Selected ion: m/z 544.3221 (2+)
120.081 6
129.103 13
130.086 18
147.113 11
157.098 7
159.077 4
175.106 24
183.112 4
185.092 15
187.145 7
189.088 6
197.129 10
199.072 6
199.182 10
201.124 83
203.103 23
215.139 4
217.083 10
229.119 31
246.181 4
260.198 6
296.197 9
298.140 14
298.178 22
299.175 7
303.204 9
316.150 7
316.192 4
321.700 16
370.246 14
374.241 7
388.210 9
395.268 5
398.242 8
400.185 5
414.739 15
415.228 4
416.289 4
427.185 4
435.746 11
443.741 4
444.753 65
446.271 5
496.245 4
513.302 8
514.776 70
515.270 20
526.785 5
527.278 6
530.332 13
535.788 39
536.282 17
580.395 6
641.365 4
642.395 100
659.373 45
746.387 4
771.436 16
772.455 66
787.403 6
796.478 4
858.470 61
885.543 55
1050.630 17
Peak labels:
147.113 → y1
260.198 → y2
416.289 → y4
530.332 → y5
659.373 → y6
772.455 → y7
885.543 → y8
203.103 → b2
316.192 → b3
129.103 → y1-H2O
130.086 → y1-NH3
513.302 → y5-NH3
641.365 → y6-H2O
185.092 → b2-H2O
298.178 → b3-H2O
175.106 → a2
400.185 → int ENGV
Potential peptides:
#1 TTLIENGVLK | confident
Monoisotopic mass: 1086.6285 Da; Precursor mass error: +1.1 ppm; Matched intensity: 30%; From protein: Modulator of DNA gyrase (MMP1525, Q6LX28); Position in protein: 284-293; Species: Methanococcus maripaludis; Order taken from the database: G7-V8

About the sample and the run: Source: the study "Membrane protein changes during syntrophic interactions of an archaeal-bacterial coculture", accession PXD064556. Organisms in this study: Nitratidesulfovibrio vulgaris str. Hildenborough and Methanococcus maripaludis S2. Conditions of this sample: treatment: monoculture; material: whole cells; medium: CCMA medium, anaerobic, 37 °C; time: stationary phase. Enzymatic digestion was performed using trypsin. Instrument and fragmentation method: Orbitrap Exploris 480, HCD.